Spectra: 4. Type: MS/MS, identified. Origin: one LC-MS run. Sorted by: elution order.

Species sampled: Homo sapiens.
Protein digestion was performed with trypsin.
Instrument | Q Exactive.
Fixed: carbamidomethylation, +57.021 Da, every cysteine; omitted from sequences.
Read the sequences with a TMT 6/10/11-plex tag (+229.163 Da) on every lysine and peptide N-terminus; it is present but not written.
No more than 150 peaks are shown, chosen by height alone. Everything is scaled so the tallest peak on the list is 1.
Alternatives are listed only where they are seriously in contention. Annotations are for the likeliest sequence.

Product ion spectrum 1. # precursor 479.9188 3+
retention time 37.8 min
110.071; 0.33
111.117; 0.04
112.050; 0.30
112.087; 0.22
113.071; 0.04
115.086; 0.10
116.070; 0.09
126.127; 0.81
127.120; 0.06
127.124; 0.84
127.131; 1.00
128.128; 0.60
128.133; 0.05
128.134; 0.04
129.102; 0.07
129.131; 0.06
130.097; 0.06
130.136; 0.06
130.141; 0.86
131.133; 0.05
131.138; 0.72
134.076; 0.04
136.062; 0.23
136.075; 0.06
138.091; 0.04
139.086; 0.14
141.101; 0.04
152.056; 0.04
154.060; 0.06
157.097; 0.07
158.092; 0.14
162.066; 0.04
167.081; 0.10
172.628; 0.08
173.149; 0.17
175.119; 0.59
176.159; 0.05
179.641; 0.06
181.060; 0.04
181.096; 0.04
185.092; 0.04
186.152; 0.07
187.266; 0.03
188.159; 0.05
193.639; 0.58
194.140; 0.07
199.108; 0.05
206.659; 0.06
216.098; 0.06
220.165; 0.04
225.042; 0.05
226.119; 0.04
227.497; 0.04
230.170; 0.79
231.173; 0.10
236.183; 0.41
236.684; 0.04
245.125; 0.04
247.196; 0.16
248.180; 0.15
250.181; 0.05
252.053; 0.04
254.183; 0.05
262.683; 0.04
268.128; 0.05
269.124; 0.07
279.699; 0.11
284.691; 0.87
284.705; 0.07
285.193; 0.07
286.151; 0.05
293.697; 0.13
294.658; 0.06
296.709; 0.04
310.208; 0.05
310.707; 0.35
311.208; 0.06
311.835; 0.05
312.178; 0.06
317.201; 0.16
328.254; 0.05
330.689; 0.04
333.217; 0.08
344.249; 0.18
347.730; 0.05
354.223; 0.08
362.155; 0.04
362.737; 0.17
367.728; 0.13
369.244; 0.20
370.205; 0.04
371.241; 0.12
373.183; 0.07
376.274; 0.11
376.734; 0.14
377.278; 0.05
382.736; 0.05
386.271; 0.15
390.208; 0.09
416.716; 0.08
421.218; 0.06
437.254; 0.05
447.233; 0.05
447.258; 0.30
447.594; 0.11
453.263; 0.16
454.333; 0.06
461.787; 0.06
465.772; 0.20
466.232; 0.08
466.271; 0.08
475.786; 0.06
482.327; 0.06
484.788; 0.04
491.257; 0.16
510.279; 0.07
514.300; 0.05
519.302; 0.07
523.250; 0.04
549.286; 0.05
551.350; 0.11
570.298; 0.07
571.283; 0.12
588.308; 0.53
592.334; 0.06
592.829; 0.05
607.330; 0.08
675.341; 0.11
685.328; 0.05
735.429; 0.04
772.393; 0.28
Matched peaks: 175.119 y1 +R, 390.208 y3 +SQ, 491.257 y4 +T, 588.308 y5 +P, 294.658 y5++, 675.341 y6 +S, 772.393 y7 +P, 386.271 b1 +R, 193.639 b1++, 250.181 b2++ +L, 158.092 y1-NH3, 286.151 y2-NH3, 373.183 y3-NH3, 570.298 y5-H2O, 571.283 y5-NH3, 482.327 b2-NH3, 284.691 b3-H3PO4++, 333.217 b4-H3PO4++, 376.734 b5-H3PO4++, 416.716 b5-H2O++, 475.786 b7-H3PO4++, 519.302 b8-H3PO4++, 447.258 precursor-H3PO4+++, 112.087 R-NH3 immonium, 230.170 intact tag, 126.127 reporter ion, 127.120 reporter ion, 127.124 reporter ion, 127.131 reporter ion, 128.128 reporter ion, 128.133 reporter ion, 128.134 reporter ion, 129.131 reporter ion, 130.136 reporter ion, 130.141 reporter ion, 131.133 reporter ion, 131.138 reporter ion, 194.140 b1++ iso1, 231.173 intact tag iso1, 285.193 b3-H3PO4++ iso1, 447.594 precursor-H3PO4+++ iso1
Sequences that fit:
- RLS(+79.97)PSPTSQR: 0.99
Organism: Homo sapiens

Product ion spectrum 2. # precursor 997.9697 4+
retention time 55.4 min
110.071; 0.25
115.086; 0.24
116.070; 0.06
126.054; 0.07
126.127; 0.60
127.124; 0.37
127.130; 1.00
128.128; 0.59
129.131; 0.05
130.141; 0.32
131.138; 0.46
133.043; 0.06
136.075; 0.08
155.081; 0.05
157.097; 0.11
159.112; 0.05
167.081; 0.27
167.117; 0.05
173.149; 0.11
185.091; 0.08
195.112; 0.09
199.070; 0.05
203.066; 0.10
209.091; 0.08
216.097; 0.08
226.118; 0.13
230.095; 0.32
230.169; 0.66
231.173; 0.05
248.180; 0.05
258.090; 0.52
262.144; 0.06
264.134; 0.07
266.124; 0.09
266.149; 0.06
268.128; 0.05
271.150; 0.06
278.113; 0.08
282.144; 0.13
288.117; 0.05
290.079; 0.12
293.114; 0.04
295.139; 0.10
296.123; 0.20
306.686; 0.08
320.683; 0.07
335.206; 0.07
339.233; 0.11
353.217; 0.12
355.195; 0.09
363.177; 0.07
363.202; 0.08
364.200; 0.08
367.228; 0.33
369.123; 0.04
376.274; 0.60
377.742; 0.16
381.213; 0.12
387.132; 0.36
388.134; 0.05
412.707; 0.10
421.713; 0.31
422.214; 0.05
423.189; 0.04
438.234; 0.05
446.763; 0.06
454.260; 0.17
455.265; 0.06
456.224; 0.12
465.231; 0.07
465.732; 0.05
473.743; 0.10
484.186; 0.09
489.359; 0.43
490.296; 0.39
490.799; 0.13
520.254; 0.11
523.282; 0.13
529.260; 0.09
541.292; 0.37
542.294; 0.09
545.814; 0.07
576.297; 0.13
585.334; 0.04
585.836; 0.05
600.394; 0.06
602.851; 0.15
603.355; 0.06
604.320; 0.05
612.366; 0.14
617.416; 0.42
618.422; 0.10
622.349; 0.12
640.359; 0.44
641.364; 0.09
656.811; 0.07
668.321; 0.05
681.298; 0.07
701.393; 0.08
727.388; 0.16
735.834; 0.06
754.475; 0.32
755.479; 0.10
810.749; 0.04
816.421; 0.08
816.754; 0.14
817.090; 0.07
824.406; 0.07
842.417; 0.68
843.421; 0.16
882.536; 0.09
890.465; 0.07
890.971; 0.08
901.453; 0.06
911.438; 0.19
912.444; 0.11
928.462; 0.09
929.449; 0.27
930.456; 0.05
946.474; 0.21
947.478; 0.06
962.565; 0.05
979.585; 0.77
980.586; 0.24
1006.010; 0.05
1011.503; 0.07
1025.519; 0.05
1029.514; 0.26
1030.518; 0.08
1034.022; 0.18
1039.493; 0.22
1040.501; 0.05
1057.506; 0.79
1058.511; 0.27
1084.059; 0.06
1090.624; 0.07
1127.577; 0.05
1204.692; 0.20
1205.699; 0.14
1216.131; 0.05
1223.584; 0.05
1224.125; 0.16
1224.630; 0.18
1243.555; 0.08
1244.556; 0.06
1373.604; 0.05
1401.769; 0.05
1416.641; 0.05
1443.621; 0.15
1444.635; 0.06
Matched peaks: 376.274 y1 +K, 489.359 y2 +L, 617.416 y3 +Q, 754.475 y4 +H, 377.742 y4++, 882.536 y5 +Q, 979.585 y6 +P, 490.296 y6++, 1204.692 y8 +PQ, 602.851 y8++, 367.228 b1 +H, 454.260 b2 +S, 541.292 b3 +S, 271.150 b3++, 640.359 b4 +V, 320.683 b4++, 727.388 b5 +S, 364.200 b5++, 842.417 b6 +D, 421.713 b6++, 929.449 b7 +S, 465.231 b7++, 1057.506 b8 +Q, 529.260 b8++, 1443.621 b11 +PCE, 600.394 y3-NH3, 962.565 y6-NH3, 1090.624 y7-NH3, 545.814 y7-NH3++, 1401.769 y11-H3PO4, 701.393 y11-H3PO4++, 890.465 y14-H3PO4++, 1034.022 y17-H3PO4++, 1224.125 y21-H3PO4++, 523.282 b3-H2O, 262.144 b3-H2O++, 622.349 b4-H2O, 355.195 b5-H2O++, 824.406 b6-H2O, 412.707 b6-H2O++, 911.438 b7-H2O, 456.224 b7-H2O++, 1039.493 b8-H2O, 520.254 b8-H2O++, 339.233 a1, 612.366 a4, 901.453 a7, 1029.514 a8, 157.097 internal VG, 167.081 internal PS-H2O, 167.117 internal PP-CO, 185.091 internal PS, 195.112 internal PP, 203.066 internal SD, 216.097 internal SQ, 226.118 internal QP, 230.095 internal PC-CO, 258.090 internal PC, 264.134 internal PPS-H2O, 266.124 internal QH, 282.144 internal PPS, 288.117 internal GTE, 290.079 internal CE, 293.114 internal EY, 363.177 internal PQH, 369.123 internal PCE-H2O, 381.213 internal PPSV, 387.132 internal PCE, 438.234 internal PPSVG, 484.186 internal PCEP, 604.320 internal PQHQL, 110.071 H immonium, 133.043 C(cam) immonium, 136.075 Y immonium, 230.169 intact tag, 126.127 reporter ion, 127.124 reporter ion, 127.130 reporter ion, 128.128 reporter ion, 129.131 reporter ion, 130.141 reporter ion, 131.138 reporter ion, 231.173 intact tag iso1, 388.134 internal PCE iso1, 422.214 b6++ iso1, 455.265 b2 iso1, 465.732 b7++ iso1, 490.799 y6++ iso1, 542.294 b3 iso1, 603.355 y8++ iso1, 618.422 y3 iso1, 641.364 b4 iso1, 755.479 y4 iso1, 843.421 b6 iso1, 890.971 y14-H3PO4++ iso1, 912.444 b7-H2O iso1, 930.456 b7 iso1, 980.586 y6 iso1, 1030.518 a8 iso1, 1040.501 b8-H2O iso1, 1058.511 b8 iso1, 1205.699 y8 iso1, 1224.630 y21-H3PO4++ iso1, 1444.635 b11 iso1
Sequences that fit:
- HSSVSDSQPCEPPSVGTEYSQGAS(+79.97)PQPQHQLK with an M+1 precursor: 0.95
Organism: Homo sapiens

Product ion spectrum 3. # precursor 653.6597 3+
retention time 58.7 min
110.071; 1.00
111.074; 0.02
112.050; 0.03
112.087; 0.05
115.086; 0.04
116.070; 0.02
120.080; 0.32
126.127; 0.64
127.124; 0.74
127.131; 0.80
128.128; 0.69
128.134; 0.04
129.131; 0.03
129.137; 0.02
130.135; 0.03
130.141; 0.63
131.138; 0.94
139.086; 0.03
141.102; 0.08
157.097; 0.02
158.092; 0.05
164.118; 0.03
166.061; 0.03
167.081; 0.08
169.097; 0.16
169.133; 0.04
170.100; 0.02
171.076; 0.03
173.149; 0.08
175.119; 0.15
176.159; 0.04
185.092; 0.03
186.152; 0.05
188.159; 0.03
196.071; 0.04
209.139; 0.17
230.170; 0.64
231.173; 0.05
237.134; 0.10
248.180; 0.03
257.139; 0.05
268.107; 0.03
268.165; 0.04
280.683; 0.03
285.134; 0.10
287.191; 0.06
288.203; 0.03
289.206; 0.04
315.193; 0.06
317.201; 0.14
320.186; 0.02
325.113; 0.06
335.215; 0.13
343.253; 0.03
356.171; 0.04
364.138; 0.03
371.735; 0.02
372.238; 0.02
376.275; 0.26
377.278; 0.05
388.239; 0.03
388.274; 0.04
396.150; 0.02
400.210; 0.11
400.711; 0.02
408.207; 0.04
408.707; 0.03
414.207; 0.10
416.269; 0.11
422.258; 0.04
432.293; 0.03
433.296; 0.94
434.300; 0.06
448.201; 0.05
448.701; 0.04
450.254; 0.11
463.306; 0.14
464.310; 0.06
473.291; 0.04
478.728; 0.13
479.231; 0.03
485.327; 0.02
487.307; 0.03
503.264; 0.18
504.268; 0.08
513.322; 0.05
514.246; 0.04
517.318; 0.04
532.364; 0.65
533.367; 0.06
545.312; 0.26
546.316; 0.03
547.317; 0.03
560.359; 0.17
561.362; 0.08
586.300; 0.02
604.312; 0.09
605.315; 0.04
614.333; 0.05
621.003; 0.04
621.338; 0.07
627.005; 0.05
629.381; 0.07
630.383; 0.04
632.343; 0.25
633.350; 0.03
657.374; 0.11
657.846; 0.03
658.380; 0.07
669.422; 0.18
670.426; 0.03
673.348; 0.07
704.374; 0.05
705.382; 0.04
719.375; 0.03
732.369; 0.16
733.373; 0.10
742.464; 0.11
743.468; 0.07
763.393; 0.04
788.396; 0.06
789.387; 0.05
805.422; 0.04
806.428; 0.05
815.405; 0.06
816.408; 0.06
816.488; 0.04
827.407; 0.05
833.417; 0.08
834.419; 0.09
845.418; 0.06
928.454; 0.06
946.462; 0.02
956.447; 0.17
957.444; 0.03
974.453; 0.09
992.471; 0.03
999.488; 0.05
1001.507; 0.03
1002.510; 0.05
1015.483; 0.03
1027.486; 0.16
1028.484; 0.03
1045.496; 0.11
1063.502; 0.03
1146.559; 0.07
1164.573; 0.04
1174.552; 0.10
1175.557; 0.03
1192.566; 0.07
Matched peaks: 376.275 y1 +K, 433.296 y2 +G, 532.364 y3 +V, 669.422 y4 +H, 335.215 y4++, 816.488 y5 +F, 317.201 b1 +S, 416.269 b2 +V, 545.312 b3 +E, 632.343 b4 +S, 719.375 b5 +S, 614.333 b4-H2O, 788.396 b6-H3PO4, 845.418 b7-H3PO4, 974.453 b8-H3PO4, 1045.496 b9-H3PO4, 1192.566 b10-H3PO4, 289.206 a1, 388.274 a2, 517.318 a3, 621.003 precursor-H3PO4+++, 157.097 internal VG, 209.139 internal HV-CO, 237.134 internal HV, 257.139 internal FH-CO, 285.134 internal FH, 356.171 internal AFH, 110.071 H immonium, 120.080 F immonium, 230.170 intact tag, 126.127 reporter ion, 127.124 reporter ion, 127.131 reporter ion, 128.128 reporter ion, 128.134 reporter ion, 129.131 reporter ion, 129.137 reporter ion, 130.135 reporter ion, 130.141 reporter ion, 131.138 reporter ion, 111.074 H immonium iso1, 231.173 intact tag iso1, 377.278 y1 iso1, 434.300 y2 iso1, 533.367 y3 iso1, 546.316 b3 iso1, 621.338 precursor-H3PO4+++ iso1, 633.350 b4 iso1, 670.426 y4 iso1
Sequences that fit:
- SVESSS(+79.97)GEAFHVGK: 0.95
- SVESS(+79.97)SGEAFHVGK: 0.05
These differ only in where the modification sits.
Organism: Bos taurus

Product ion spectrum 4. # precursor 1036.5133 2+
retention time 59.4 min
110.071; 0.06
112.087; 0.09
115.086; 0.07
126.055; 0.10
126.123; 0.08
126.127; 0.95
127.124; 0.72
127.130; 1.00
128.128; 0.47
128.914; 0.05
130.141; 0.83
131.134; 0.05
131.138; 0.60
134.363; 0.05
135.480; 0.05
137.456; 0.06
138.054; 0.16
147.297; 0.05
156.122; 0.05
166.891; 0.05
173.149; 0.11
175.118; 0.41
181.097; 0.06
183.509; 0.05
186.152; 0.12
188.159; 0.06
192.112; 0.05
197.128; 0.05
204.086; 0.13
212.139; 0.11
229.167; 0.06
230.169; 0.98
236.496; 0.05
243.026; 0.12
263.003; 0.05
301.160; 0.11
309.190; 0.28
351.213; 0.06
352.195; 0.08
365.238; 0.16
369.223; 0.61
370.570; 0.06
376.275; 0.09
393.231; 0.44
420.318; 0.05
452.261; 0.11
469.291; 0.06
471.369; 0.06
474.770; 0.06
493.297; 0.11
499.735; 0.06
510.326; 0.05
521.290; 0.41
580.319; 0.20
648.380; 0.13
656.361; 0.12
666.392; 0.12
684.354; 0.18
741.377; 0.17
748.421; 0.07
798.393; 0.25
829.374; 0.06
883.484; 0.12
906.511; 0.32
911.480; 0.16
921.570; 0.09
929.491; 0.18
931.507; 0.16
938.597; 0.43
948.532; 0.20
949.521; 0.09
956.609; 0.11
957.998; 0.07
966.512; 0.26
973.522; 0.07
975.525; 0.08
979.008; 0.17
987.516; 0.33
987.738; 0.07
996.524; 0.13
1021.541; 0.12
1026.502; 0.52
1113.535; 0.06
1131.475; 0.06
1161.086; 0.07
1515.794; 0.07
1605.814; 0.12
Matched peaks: 175.118 y1 +R, 369.223 y3 +PP, 666.392 y6 +PVT, 393.231 b1 +Y, 521.290 b2 +Q, 684.354 b3 +Y, 741.377 b4 +G, 798.393 b5 +G, 911.480 b6 +L, 1026.502 b7 +N(+0.98), 351.213 y3-H2O, 352.195 y3-NH3, 452.261 y4-H2O, 648.380 y6-H2O, 948.532 y9-H3PO4, 474.770 y9-H3PO4++, 1605.814 b13-H3PO4, 365.238 a1, 493.297 a2, 656.361 a3, 883.484 a6, 987.516 precursor-H3PO4++, 197.128 internal PV, 112.087 R-NH3 immonium, 230.169 intact tag, 126.123 reporter ion, 126.127 reporter ion, 127.124 reporter ion, 127.130 reporter ion, 128.128 reporter ion, 130.141 reporter ion, 131.134 reporter ion, 131.138 reporter ion
Sequences that fit:
- YQYGGLN(+0.98)S(+79.97)GRPVTPPR: 0.90
Organism: Homo sapiens